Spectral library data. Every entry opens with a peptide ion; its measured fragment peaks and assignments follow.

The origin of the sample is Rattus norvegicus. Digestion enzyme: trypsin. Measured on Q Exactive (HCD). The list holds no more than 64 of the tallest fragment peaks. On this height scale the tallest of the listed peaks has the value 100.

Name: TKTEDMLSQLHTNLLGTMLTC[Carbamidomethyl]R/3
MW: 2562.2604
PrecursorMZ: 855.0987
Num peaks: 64
147.112 25
169.097 23
175.119 58 y1
185.092 21
185.164 15
197.128 21
199.180 23
200.141 16
201.123 21 int(LS)
212.141 24 b2-H2O
216.098 68 int(SQ)
229.117 16
230.150 94 b2
258.144 22
261.160 17
268.166 25
300.810 29
313.187 20 b3-H2O
331.196 25 b3
346.124 18 int(TED)
362.205 22
363.164 29
393.224 23
436.195 20 y3
485.306 22
549.285 18 y4
575.267 24 b5
653.296 15
653.817 31
671.301 41
680.318 19 y5
700.348 19 y12-NH3^2
701.388 20
741.340 16
784.384 29
793.400 19
801.400 18
837.427 15
838.395 100 y7
898.424 28
906.483 19
951.475 58 y8
991.479 31
1011.514 34
1019.468 17
1028.046 19
1054.489 18
1055.476 19
1064.553 25 y9
1065.543 17
1110.580 17
1112.505 16
1129.530 16
1147.551 16 b10
1150.554 19
1158.567 17 y20-H2O^2
1167.579 49 y20^2
1168.059 45
1178.589 41 y10
1279.648 53 y11
1280.632 34
1281.656 18
1416.693 36 y12
1517.634 15
How sure: high, 99%